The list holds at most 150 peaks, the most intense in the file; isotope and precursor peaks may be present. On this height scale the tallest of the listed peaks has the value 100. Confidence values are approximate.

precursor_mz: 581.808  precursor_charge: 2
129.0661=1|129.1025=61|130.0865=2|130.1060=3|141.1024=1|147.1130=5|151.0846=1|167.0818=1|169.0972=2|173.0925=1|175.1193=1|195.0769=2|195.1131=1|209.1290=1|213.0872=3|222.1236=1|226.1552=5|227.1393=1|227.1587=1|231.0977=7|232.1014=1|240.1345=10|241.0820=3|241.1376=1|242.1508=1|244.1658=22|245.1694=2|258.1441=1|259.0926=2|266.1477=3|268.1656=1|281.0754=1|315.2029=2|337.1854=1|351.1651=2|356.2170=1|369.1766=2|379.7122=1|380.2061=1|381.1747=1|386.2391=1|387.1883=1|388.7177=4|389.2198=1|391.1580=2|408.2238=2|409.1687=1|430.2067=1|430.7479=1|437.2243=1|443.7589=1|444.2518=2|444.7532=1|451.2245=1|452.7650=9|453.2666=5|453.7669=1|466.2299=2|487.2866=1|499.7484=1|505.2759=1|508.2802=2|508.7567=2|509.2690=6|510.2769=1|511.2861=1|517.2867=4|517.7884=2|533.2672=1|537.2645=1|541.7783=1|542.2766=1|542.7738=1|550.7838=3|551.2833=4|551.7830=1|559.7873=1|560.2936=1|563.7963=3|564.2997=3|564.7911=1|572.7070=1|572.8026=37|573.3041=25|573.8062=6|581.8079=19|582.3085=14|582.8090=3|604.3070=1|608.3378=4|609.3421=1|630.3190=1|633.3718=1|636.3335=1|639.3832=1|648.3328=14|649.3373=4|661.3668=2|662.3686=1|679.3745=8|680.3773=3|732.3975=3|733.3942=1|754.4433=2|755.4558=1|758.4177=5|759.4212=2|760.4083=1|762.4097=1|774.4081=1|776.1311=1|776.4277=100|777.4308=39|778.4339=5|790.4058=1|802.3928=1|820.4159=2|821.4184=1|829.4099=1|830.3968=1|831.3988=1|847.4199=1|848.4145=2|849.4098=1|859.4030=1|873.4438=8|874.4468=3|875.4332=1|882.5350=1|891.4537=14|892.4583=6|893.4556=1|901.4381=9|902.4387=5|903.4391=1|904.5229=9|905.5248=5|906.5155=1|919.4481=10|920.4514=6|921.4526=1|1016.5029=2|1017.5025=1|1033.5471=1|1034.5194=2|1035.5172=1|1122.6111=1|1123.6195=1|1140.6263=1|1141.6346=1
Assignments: none
ID: no peptide assigned

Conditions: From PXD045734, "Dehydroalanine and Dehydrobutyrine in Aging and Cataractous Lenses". This one is from Homo sapiens. Sample details: material: lens fiber cells; extract: urea-insoluble fraction. enzyme=trypsin. The measurements used Q Exactive as the mass spectrometer and HCD for fragmentation.